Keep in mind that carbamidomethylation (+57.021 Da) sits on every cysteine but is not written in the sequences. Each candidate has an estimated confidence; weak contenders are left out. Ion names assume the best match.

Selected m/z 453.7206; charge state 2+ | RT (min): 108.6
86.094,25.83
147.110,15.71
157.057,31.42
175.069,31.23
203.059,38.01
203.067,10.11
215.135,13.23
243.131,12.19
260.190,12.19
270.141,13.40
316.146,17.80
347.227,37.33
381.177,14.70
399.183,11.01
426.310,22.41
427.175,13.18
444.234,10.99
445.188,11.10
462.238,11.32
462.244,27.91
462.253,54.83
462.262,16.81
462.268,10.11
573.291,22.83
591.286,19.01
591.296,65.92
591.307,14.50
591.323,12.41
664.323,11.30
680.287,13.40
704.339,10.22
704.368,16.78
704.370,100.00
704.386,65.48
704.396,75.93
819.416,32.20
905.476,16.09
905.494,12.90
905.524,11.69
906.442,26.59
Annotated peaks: 147.110 y1, 347.227 y3, 462.253 y4, 591.296 y5, 704.386 y6, 819.416 y7, 203.067 b2, 316.146 b3, 445.188 b4, 573.291 y5-18, 427.175 b4-18, 175.069 a2, 906.442 parent, 243.131 int LE, 86.094 Imm-L/I
Peptide: SDLEDSIK
Certainty: firm
Modified residues: none
Molecular formula: C37H63N9O17
Theoretical neutral mass: 905.4342 Da
Precursor mass error: -8.3 ppm
Bond coverage: 6 of 7
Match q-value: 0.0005
Protein: Cytotoxin associated protein A (cagA, C4B6G8)
Species: Helicobacter pylori

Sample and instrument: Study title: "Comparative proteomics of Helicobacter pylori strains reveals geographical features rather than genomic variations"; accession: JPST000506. Conditions of this sample: organism: Helicobacter pylori. Digestion was done with trypsin.